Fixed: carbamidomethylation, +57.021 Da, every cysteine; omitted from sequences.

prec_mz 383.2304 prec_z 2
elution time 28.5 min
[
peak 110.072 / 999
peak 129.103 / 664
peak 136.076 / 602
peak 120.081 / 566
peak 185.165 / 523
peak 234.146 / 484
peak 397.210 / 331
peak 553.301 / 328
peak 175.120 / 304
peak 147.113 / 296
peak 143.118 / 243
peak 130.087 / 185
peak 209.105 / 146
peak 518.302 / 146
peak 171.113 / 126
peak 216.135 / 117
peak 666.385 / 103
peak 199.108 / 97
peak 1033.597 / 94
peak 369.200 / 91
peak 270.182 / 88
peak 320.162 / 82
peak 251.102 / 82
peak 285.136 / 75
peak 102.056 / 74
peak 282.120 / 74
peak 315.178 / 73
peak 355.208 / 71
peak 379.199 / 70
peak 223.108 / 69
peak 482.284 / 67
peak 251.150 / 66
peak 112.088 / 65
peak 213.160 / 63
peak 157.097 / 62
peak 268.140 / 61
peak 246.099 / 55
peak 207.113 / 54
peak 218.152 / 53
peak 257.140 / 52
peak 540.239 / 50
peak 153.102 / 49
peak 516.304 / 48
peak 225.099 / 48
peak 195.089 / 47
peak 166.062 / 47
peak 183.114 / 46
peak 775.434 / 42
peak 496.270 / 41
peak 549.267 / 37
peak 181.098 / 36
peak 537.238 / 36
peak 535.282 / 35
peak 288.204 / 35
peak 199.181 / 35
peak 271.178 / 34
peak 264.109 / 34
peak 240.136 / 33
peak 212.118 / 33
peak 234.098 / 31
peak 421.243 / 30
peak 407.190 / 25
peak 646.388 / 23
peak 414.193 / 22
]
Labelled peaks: 147.113 = y1 +K | 234.146 = y2 +S | 397.210 = y3 +Y | 553.301 = y5 +GV | 666.385 = y6 +L | 213.160 = b2 +VL | 270.182 = b3 +G | 129.103 = y1-H2O | 130.087 = y1-NH3 | 216.135 = y2-H2O | 379.199 = y3-H2O | 535.282 = y5-H2O | 185.165 = a2 | 320.162 = int GVY | 136.076 = imm(Y)
First choice: VLGVYSK 99%
PTMs: none | Formula: C36H60N8O10 | Share of listed intensity explained: 46% | Neutral mass: 764.446 Da

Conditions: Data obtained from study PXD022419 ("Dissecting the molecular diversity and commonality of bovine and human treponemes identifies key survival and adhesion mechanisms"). Experimental condition: material: cell pellet. Digestion enzyme: trypsin. Tandem mass spectra were obtained on Q Exactive.